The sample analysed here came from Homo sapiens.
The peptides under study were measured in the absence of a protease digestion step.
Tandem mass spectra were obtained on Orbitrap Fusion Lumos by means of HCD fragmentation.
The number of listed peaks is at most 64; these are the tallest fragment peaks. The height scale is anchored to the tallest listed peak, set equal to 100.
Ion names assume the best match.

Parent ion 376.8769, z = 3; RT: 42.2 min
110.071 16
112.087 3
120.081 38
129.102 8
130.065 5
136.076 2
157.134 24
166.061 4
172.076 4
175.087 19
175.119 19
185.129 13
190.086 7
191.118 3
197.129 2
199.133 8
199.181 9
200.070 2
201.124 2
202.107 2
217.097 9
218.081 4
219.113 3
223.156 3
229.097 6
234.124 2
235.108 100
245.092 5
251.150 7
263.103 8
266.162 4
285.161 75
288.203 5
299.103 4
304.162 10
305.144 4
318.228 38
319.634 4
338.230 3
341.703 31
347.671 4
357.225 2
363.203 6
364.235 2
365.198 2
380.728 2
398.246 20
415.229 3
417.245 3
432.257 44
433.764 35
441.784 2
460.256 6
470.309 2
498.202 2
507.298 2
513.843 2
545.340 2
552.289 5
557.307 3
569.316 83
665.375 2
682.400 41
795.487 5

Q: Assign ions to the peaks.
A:
Imm-H 110.071
Imm-R-17 112.087
Imm-F 120.081
internal-AL-28 157.134
y1 175.119
internal-AL 185.129
internal-FA-28 191.118
internal-FA 219.113
internal-IH-28 223.156
a2 235.108
b2-18 245.092
internal-IH 251.150
b2 263.103
internal-HK 266.162
y4^2+ 285.161
y2 304.162
y5^2+ 341.703
internal-LIH 364.235
y6^2+ 398.246
y3-17 415.229
y3 432.257
y7^2+ 433.764
y8^2+ 507.298
y4-17 552.289
y4 569.316
y5-17 665.375
y5 682.400
y6 795.487

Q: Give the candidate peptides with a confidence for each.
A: DFALIHKER, confident

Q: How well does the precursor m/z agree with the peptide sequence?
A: The theoretical value, m/z 376.8769, yields a relative error of +0.1 ppm.

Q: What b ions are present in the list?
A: b2.